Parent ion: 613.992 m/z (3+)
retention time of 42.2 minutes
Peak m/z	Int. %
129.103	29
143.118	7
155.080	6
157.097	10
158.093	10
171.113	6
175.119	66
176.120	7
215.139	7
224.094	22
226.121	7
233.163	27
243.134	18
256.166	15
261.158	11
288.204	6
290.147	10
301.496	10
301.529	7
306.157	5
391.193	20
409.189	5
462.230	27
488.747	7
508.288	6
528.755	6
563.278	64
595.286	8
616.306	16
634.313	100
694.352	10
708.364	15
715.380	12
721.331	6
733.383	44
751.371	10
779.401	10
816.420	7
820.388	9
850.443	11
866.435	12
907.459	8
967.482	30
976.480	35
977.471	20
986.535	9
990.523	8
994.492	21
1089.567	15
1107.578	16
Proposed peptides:
1) GVVVSHDGVGSLVATATDR (0.99)
Modifications: none | Elemental formula: C77H130N24O28 | Intensity explained: 68% | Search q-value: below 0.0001 | Residues the ladder does not order: G1-V2, V4-D7
Identified fragments:
| m/z | ion |
|---|---|
| 129.103 | a2 |
| 143.118 | internal-VA-CO |
| 157.097 | b2 |
| 158.093 | y1-NH3 |
| 171.113 | internal-VA |
| 175.119 | y1 |
| 256.166 | b3 |
| 290.147 | y2 |
| 391.193 | y3 |
| 462.230 | y4 |
| 488.747 | b11-H2O++ |
| 563.278 | y5 |
| 616.306 | y6-H2O |
| 634.313 | y6 |
| 694.352 | b7 |
| 715.380 | y7-H2O |
| 733.383 | y7 |
| 751.371 | b8 |
| 850.443 | b9 |
| 907.459 | b10 |
| 976.480 | b11-H2O |
| 990.523 | y10 |
| 994.492 | b11 |
| 1089.567 | b12-H2O |
| 1107.578 | b12 |

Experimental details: Sample: Streptomyces peucetius subsp. caesius. The proteins had been digested by trypsin. The instrument in this experiment was Q Exactive HF; ions were fragmented by HCD.